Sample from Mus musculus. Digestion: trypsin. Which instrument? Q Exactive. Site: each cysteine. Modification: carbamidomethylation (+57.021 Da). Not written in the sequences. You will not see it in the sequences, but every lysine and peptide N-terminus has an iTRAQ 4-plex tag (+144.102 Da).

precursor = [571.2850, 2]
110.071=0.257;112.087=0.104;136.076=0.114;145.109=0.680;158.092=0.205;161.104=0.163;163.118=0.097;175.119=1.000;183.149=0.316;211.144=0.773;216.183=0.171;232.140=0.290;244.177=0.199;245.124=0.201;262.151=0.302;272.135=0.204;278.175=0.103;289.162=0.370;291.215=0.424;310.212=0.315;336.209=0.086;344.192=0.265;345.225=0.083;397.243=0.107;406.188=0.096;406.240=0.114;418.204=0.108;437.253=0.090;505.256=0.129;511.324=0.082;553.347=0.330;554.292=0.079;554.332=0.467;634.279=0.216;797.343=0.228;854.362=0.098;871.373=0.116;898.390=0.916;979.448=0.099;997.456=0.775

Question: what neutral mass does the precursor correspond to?
Taking the proton mass 1.00728 off the m/z and then multiplying by 2 gives 1140.555 Da.

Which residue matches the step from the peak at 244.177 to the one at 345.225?
Here the gap is 101.048, a match for threonine (T) with its residue mass of 101.048.

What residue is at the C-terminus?
The residue is arginine (R).

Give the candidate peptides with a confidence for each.
- VTYSEENR (99%)

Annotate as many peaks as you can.
y1 +R at 175.119, y2 +N at 289.162, y3 +E at 418.204, y5 +SE at 634.279, y6 +Y at 797.343, y7 +T at 898.390, b1 +V at 244.177, b2 +T at 345.225, y1-NH3 at 158.092, y2-NH3 at 272.135, a1 at 216.183, imm. R-NH3 at 112.087, imm. Y at 136.076, tag ion at 145.109

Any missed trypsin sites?
Zero missed sites.

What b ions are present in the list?
b1 and b2.

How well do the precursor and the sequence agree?
The calculated m/z is 571.2839, so the error is +1.9 ppm.